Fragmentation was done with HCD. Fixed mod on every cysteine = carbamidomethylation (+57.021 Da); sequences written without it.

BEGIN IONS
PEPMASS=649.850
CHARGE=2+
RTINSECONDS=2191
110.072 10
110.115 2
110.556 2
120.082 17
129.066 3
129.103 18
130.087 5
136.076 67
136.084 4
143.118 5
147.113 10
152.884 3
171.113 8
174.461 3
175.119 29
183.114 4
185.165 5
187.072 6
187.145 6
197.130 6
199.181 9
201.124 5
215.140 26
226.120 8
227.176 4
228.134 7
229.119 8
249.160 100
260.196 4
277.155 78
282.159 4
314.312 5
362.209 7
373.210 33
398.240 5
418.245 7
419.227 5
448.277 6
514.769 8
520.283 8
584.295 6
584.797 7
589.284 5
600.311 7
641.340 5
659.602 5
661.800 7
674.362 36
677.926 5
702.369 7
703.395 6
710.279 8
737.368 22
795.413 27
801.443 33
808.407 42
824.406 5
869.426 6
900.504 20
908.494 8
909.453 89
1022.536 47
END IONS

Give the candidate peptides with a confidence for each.
YLITASSDSTLK
Confidence: confident, 99%

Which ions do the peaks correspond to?
129.103 is y1-18 | 130.087 is y1-17 | 136.076 is Imm-Y | 147.113 is y1 | 187.145 is internal IT-28 | 197.130 is internal IT-18 | 199.181 is internal LI-28 | 215.140 is internal IT | 227.176 is internal LI | 249.160 is a2 | 260.196 is y2 | 277.155 is b2 | 373.210 is internal ITAS | 448.277 is y4 | 737.368 is y7 | 808.407 is y8 | 909.453 is y9 | 1022.536 is y10

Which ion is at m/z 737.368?
The peak at m/z 737.368 comes from y7, that is, the last 7 residues (SSDSTLK), charge 1+.

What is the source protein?
POC1 centriolar protein homolog A (POC1A, Q8NBT0), residues 243 to 254.

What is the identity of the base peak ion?
m/z 249.160 = a2; the first 2 residues (YL), charge 1+, minus CO.

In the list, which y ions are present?
y1, y2, y4, y7, y8, y9 and y10.